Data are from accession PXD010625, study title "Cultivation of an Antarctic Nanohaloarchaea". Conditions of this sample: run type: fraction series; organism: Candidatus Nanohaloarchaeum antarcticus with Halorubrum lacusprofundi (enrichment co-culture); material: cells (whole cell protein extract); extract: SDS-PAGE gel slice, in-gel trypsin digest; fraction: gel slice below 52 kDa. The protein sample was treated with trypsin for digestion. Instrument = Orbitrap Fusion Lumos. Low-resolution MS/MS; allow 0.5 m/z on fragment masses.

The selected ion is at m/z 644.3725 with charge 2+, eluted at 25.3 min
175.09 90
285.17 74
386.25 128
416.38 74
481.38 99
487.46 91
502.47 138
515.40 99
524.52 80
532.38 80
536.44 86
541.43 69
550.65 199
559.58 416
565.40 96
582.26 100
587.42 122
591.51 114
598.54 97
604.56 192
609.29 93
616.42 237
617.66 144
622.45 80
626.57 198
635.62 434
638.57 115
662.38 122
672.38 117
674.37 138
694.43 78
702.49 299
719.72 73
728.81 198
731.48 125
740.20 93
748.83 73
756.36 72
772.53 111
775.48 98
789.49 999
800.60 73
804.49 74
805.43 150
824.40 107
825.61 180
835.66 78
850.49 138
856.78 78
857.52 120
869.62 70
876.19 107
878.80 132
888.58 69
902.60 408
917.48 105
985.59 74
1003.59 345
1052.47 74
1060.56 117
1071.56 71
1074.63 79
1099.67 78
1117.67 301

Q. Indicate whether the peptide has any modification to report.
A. No modifications to list.

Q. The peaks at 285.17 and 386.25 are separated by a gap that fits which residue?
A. The two peaks differ by 101.08; this matches threonine (T), residue mass 101.05.

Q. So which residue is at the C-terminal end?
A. R = arginine.

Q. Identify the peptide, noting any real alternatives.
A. GINTLSSQAIKR - near certain, 99%

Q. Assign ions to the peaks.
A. 789.49: y7; 635.62: prec-H2O++; 559.58: y10++; 902.60: y8; 1003.59: y9; 1117.67: y10; 702.49: y6; 502.47: y9++; 386.25: b4; 481.38: b5-H2O; 487.46: y4; 175.09: y1; 1099.67: y10-H2O; 416.38: y3; 285.17: b3

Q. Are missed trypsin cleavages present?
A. 1 missed, following K11.

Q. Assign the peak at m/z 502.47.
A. m/z 502.47 is labelled y9++, which refers to the last 9 residues (TLSSQAIKR), charge 2+.